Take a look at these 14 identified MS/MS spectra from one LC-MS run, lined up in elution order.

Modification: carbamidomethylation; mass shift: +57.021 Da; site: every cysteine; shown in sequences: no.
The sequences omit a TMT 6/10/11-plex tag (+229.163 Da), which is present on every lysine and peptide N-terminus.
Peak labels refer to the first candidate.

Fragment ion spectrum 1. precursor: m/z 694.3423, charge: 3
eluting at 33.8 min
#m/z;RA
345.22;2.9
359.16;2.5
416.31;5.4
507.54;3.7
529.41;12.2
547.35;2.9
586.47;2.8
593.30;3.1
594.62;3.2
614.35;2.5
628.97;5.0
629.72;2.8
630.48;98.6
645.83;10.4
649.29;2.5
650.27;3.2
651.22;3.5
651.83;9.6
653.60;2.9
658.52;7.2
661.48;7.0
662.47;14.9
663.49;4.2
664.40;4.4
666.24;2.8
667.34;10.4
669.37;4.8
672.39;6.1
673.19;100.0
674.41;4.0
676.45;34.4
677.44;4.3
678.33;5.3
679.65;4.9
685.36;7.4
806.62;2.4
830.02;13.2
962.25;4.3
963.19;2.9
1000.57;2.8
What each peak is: {"667.34": "y5", "416.31": "b2 +VS", "593.30": "b9(2+)", "628.97": "b10(2+) +A", "672.39": "b11(2+) +S", "830.02": "b14(2+) +AED", "649.29": "y5-18", "669.37": "b4-17"}
Sequence: VSRNPTETAASAEDM[Oxidation]TR
ID confidence: 90%
Calculated monoisotopic mass: 2080.0058 Da | Precursor error: -0.3 ppm | Explained intensity: 12% | Backbone bonds with an ion: 6 of 16

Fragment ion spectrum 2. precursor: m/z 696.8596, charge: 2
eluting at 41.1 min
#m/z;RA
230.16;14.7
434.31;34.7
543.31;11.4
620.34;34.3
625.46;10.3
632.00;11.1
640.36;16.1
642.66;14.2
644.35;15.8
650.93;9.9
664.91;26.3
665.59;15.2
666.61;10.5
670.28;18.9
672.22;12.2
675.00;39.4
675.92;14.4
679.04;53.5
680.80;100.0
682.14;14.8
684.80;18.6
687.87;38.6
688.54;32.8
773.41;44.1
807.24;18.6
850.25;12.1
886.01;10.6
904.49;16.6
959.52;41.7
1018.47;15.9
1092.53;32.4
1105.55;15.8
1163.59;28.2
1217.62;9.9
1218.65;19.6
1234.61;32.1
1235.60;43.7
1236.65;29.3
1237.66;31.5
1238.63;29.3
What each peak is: {"620.34": "y5", "1092.53": "y10", "543.31": "b4", "644.35": "b5 +T", "773.41": "b6 +E", "904.49": "b7 +M", "1018.47": "b8 +N", "1105.55": "b9 +S", "1218.65": "b10 +L", "687.87": "precursor-18(2+)"}
Sequence: AGGQTEMNSLR
ID confidence: 99%
Calculated monoisotopic mass: 1391.7030 Da | Precursor error: +1.2 ppm | Explained intensity: 24% | Backbone bonds with an ion: 8 of 10

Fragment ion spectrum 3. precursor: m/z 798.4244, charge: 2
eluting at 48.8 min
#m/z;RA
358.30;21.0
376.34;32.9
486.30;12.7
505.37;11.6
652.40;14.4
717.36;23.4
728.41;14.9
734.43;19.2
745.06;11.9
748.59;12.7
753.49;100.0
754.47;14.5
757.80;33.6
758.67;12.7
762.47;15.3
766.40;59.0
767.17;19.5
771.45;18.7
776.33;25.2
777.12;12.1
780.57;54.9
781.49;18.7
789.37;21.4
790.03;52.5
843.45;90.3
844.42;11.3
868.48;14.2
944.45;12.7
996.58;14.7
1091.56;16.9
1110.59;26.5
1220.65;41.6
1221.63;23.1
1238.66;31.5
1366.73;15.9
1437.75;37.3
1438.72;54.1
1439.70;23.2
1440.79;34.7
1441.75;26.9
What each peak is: {"376.34": "y1 +K", "505.37": "y2 +E", "652.40": "y3 +F", "753.49": "y4 +T", "868.48": "y5 +D", "996.58": "y6 +Q", "1110.59": "y7 +N", "1238.66": "y8 +Q", "358.30": "b1 +Q", "486.30": "b2 +Q", "728.41": "b4 +NQ", "843.45": "b5 +D", "944.45": "b6 +T", "1091.56": "b7 +F", "1220.65": "b8 +E", "789.37": "precursor-18(2+)", "754.47": "y4 isotope", "844.42": "b5 isotope"}
Sequence: QQNQDTFEK
ID confidence: 99%
Calculated monoisotopic mass: 1594.8357 Da | Precursor error: -0.9 ppm | Explained intensity: 45% | Backbone bonds with an ion: 8 of 8

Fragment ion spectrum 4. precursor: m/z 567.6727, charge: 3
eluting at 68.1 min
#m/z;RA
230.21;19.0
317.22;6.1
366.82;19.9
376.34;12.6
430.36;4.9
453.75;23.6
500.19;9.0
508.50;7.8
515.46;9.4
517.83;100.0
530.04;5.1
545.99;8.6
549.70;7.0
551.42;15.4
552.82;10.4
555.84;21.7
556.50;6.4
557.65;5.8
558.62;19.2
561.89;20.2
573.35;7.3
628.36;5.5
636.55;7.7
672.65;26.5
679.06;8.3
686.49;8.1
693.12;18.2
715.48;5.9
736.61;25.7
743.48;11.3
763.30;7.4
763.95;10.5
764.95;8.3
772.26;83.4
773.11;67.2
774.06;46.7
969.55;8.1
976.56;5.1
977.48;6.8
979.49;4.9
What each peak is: {"376.34": "y1 +K", "366.82": "y4(2+) +SLR", "508.50": "y7(2+) +GPE", "636.55": "y9(2+) +QQ", "693.12": "y10(2+) +L", "317.22": "b1 +S", "430.36": "b2 +L", "686.49": "b4 +QQ", "743.48": "b5 +G", "969.55": "b7 +PE", "515.46": "y2-17", "561.89": "precursor-18(3+)"}
Sequence: SLQQGPESLRK
ID confidence: 99%
Calculated monoisotopic mass: 1699.9987 Da | Precursor error: -1.4 ppm | Explained intensity: 19% | Backbone bonds with an ion: 6 of 10

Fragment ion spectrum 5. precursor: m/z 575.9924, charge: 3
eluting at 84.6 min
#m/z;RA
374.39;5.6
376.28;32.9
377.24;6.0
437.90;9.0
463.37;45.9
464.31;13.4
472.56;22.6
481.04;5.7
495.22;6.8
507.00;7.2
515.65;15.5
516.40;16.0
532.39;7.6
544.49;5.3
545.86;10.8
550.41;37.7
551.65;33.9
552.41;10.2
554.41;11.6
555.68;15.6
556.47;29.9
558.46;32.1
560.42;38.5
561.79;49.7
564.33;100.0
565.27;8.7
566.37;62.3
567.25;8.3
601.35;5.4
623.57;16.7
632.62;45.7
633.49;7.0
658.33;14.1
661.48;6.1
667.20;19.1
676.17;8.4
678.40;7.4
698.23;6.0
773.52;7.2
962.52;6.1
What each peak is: {"376.28": "y1 +K", "463.37": "y2 +S", "550.41": "y3 +S", "678.40": "y4 +Q", "773.52": "b5", "437.90": "b6(2+) +T", "632.62": "b10(2+)", "676.17": "b11(2+) +S", "532.39": "y3-18", "661.48": "y4-17", "472.56": "b7-18(2+)", "623.57": "b10-18(2+)", "377.24": "y1 isotope", "464.31": "y2 isotope"}
Sequence: TLLSETSSQSSK
ID confidence: 99%
Calculated monoisotopic mass: 1724.9562 Da | Precursor error: -0.5 ppm | Explained intensity: 33% | Backbone bonds with an ion: 6 of 11

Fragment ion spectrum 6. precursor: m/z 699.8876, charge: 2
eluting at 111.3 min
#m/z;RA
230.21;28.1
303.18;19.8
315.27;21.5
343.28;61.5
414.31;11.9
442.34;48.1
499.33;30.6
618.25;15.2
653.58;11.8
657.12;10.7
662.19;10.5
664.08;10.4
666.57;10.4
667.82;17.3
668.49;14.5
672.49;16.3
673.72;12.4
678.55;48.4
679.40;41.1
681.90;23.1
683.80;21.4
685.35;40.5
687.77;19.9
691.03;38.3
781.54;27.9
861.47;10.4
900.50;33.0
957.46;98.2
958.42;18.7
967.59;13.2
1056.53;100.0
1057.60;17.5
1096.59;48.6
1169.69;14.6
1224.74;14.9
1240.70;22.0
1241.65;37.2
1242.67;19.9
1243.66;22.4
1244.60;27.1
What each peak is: {"303.18": "y3 +GAR", "618.25": "y5 +WE", "900.50": "y8 +PGQ", "957.46": "y9 +G", "1056.53": "y10 +V", "343.28": "b1 +L", "442.34": "b2 +V", "499.33": "b3 +G", "781.54": "b6 +PGQ", "967.59": "b7 +W", "1096.59": "b8 +E", "1224.74": "b10 +GA", "315.27": "a1", "414.31": "a2", "691.03": "precursor-18(2+)", "958.42": "y9 isotope", "1057.60": "y10 isotope"}
Sequence: LVGPGQWEGAR
ID confidence: 99%
Calculated monoisotopic mass: 1397.7618 Da | Precursor error: -0.9 ppm | Explained intensity: 56% | Backbone bonds with an ion: 7 of 10

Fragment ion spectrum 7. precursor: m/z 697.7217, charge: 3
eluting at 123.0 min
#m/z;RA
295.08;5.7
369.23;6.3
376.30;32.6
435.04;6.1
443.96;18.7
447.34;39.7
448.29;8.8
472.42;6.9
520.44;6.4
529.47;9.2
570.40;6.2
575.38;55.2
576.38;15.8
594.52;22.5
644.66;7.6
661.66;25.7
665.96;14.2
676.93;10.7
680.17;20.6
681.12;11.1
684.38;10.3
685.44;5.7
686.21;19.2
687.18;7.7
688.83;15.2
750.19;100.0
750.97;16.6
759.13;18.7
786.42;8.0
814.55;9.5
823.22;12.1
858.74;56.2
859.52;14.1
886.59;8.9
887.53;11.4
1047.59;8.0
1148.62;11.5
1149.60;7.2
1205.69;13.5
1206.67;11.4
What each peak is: {"376.30": "y1 +K", "447.34": "y2 +A", "575.38": "y3 +Q", "886.59": "y6 +PTL", "443.96": "y6(2+)", "472.42": "y7(2+) +G", "570.40": "b3 +IQV", "786.42": "b5 +SE", "887.53": "b6 +T", "1047.59": "b7 +C", "1148.62": "b8 +T", "1205.69": "b9 +G", "759.13": "b12(2+) +PTL", "823.22": "b13(2+) +Q", "858.74": "b14(2+) +A", "750.19": "b12-18(2+)", "594.52": "b9-18(2+) or y9-17(2+)", "448.29": "y2 isotope", "576.38": "y3 isotope", "1149.60": "b8 isotope", "1206.67": "b9 isotope"}
Sequence: IQVSETCTGPTLQAK
ID confidence: 99%
Calculated monoisotopic mass: 2090.1447 Da | Precursor error: -0.7 ppm | Explained intensity: 68% | Backbone bonds with an ion: 9 of 14

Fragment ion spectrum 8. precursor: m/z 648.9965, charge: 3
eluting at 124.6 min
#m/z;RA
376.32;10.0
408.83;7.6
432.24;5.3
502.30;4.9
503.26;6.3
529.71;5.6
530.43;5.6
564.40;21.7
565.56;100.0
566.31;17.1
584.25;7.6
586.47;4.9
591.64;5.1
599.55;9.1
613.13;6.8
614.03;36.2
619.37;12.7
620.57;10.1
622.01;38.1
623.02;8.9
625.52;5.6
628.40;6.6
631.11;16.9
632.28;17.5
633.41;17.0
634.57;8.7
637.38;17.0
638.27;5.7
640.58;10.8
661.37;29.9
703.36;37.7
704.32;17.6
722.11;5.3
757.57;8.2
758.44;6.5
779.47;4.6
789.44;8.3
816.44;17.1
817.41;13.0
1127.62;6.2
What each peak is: {"432.24": "y3 +EQR", "503.26": "y4 +A", "632.28": "y5 +E", "529.71": "b7(2+)", "722.11": "b11(2+)", "757.57": "b12(2+) +A", "565.56": "y10(2+) or b8(2+)", "622.01": "y11(2+) or b9(2+)", "703.36": "y6 or b4", "816.44": "y7 or b5"}
Sequence: QCANLQNAIAEAEQR
ID confidence: 90%
Calculated monoisotopic mass: 1943.9686 Da | Precursor error: -0.5 ppm | Explained intensity: 41% | Backbone bonds with an ion: 4 of 14

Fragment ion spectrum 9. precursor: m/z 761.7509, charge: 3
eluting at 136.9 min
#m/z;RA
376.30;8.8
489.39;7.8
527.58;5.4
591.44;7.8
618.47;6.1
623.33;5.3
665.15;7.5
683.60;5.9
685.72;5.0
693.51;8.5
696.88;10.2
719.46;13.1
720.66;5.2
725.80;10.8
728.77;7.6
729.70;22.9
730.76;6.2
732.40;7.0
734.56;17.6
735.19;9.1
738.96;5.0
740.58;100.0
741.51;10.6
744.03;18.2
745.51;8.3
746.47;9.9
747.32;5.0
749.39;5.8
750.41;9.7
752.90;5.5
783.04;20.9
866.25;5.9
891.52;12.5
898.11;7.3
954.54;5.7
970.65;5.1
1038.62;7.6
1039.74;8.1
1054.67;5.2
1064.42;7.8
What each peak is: {"376.30": "y1 +K", "489.39": "y2 +I", "618.47": "y3 +E", "719.46": "y4 +T", "891.52": "y6 +GD", "1038.62": "y7 +F", "970.65": "b6", "623.33": "b8(2+) +M[Oxidation]Q", "696.88": "b9(2+) +F", "725.80": "b10(2+) +G", "783.04": "b11(2+) +D", "898.11": "b13(2+) +TE", "954.54": "b14(2+) +I"}
Sequence: REIQTIM[Oxidation]QFGDTEIK
ID confidence: 99%
Calculated monoisotopic mass: 2282.2346 Da | Precursor error: -1.6 ppm | Explained intensity: 27% | Backbone bonds with an ion: 8 of 14

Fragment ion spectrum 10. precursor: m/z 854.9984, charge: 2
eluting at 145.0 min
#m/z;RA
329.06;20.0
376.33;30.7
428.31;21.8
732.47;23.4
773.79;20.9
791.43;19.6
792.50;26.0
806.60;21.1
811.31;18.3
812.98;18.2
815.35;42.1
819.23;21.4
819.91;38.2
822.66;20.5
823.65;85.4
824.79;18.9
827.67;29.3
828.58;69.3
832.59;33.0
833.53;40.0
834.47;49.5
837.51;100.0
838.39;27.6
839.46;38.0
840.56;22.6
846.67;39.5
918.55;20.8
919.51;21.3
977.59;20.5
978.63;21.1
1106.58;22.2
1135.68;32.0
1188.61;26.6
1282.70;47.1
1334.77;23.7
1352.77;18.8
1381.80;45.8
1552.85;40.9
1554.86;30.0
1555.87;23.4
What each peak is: {"376.33": "y1 +K", "732.47": "y4 +QVE", "918.55": "y6 +SV", "329.06": "b1 +V", "428.31": "b2 +V", "791.43": "b5 +FSE", "977.59": "b7 +SV"}
Sequence: VVFSESVQVEK
ID confidence: 90%
Calculated monoisotopic mass: 1707.9813 Da | Precursor error: +0.6 ppm | Explained intensity: 12% | Backbone bonds with an ion: 5 of 10

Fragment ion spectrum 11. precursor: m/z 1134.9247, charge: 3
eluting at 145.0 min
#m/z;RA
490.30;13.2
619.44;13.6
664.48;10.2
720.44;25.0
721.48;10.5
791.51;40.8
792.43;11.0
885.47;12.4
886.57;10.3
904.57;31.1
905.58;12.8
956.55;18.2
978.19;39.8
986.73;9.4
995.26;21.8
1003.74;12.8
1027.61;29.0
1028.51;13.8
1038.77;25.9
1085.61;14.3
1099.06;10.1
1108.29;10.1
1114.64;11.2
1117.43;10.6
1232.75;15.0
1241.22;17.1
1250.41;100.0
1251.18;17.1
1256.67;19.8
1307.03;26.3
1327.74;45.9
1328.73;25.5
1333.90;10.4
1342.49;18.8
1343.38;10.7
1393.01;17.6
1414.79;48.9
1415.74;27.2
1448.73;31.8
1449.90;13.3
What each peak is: {"490.30": "y2 +NK", "619.44": "y3 +E", "720.44": "y4 +T", "791.51": "y5 +A", "904.57": "y6 +L", "1003.74": "y7 +V", "1232.75": "y9 +TQ", "1448.73": "y11 +SE", "995.26": "y16(2+)", "1038.77": "y17(2+) +S", "885.47": "b7", "956.55": "b8 +A", "1027.61": "b9 +A", "1256.67": "b11 +TQ", "1327.74": "b12 +A", "1414.79": "b13 +S", "978.19": "b18(2+)", "1250.41": "b23(2+)", "1307.03": "b24(2+) +L", "1342.49": "b25(2+) +A", "1393.01": "b26(2+) +T", "1114.64": "y8-17", "1241.22": "b23-18(2+)", "721.48": "y4 isotope", "792.43": "y5 isotope", "905.58": "y6 isotope", "1028.51": "b9 isotope", "1328.73": "b12 isotope", "1415.74": "b13 isotope", "1449.90": "y11 isotope"}
Sequence: APEASEAAATQASPTTQLSETQVLATENK
ID confidence: 99%
Calculated monoisotopic mass: 3401.7568 Da | Precursor error: -1.3 ppm | Explained intensity: 87% | Backbone bonds with an ion: 14 of 28

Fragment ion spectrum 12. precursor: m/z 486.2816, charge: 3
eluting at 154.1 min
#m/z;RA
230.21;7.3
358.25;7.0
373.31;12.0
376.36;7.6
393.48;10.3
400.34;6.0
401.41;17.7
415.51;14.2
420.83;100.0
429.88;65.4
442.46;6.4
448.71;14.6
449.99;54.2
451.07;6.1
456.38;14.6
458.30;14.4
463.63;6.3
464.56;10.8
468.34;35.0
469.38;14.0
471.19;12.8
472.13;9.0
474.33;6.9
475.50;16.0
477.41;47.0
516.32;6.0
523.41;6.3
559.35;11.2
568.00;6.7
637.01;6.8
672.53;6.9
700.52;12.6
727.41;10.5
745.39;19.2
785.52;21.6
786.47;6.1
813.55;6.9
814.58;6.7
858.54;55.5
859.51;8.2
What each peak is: {"400.34": "y4", "393.48": "y8(2+)", "449.99": "y9(2+) +L", "559.35": "b3 +ISE", "785.52": "b5 or y8"}
Sequence: ISELLQGSAGPR
ID confidence: 85%
Calculated monoisotopic mass: 1455.8248 Da | Precursor error: -1.3 ppm | Explained intensity: 15% | Backbone bonds with an ion: 3 of 11

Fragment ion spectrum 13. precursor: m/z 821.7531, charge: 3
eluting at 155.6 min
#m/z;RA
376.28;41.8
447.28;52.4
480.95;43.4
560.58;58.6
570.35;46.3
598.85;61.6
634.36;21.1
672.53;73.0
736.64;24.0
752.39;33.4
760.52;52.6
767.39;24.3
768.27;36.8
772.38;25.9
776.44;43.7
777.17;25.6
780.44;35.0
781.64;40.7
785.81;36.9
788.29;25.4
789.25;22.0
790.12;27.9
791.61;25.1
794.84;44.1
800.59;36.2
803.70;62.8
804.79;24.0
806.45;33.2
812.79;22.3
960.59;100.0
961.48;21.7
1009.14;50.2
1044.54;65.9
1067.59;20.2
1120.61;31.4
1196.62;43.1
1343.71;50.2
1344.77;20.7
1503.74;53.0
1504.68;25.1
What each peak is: {"376.28": "y1 +K", "447.28": "y2 +A", "776.44": "y5 +SEI", "960.59": "y7 +PS", "480.95": "y7(2+)", "1120.61": "y8 +C", "634.36": "y9(2+) +F", "570.35": "b4", "780.44": "b6 +PI", "1067.59": "b9 +TDA", "1196.62": "b10 +E", "598.85": "b10(2+)", "1343.71": "b11 +F", "672.53": "b11(2+)", "1503.74": "b12 +C", "752.39": "b12(2+)", "1009.14": "b17(2+)", "1044.54": "b18(2+) +A", "791.61": "y12(2+) or b13-18(2+)", "961.48": "y7 isotope", "1344.77": "b11 isotope", "1504.68": "b12 isotope"}
Sequence: GDPAPITDAEFCPSSEIAK
ID confidence: 99%
Calculated monoisotopic mass: 2462.2405 Da | Precursor error: -1.2 ppm | Explained intensity: 61% | Backbone bonds with an ion: 9 of 18

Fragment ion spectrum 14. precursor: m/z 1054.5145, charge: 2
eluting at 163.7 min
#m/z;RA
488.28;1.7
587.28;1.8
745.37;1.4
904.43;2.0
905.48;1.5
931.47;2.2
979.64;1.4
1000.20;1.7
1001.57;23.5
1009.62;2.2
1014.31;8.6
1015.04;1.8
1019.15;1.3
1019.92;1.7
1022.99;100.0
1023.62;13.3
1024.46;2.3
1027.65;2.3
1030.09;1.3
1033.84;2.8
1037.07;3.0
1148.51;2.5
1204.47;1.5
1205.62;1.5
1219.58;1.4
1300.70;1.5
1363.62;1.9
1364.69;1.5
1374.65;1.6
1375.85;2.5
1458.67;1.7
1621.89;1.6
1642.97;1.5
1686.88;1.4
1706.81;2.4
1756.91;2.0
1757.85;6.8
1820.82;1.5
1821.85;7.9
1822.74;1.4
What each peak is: {"745.37": "y6", "931.47": "y8 +GE", "488.28": "b2 +EE", "587.28": "b3 +V", "904.43": "b6 +M[Oxidation]GL", "1363.62": "b10", "1820.82": "b14", "1458.67": "b11-18", "1364.69": "b10 isotope"}
Sequence: EEVM[Oxidation]GLCIGELNDDIR
ID confidence: 90%
Calculated monoisotopic mass: 2107.0128 Da | Precursor error: +0.8 ppm | Explained intensity: 7% | Backbone bonds with an ion: 6 of 15

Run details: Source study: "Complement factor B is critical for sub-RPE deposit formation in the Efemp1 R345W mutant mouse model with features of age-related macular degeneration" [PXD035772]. The sample material stems from Mus musculus. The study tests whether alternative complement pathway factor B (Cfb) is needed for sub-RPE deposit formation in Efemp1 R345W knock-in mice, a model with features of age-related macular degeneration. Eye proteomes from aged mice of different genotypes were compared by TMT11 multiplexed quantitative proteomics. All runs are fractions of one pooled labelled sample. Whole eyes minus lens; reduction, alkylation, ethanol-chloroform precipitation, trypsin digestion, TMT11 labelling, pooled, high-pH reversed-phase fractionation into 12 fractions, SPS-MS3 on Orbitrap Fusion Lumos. Protease: trypsin. Fragmentation by CID; spectra measured on Orbitrap Fusion Lumos. MS2 resolution: low (0.5 m/z tolerance).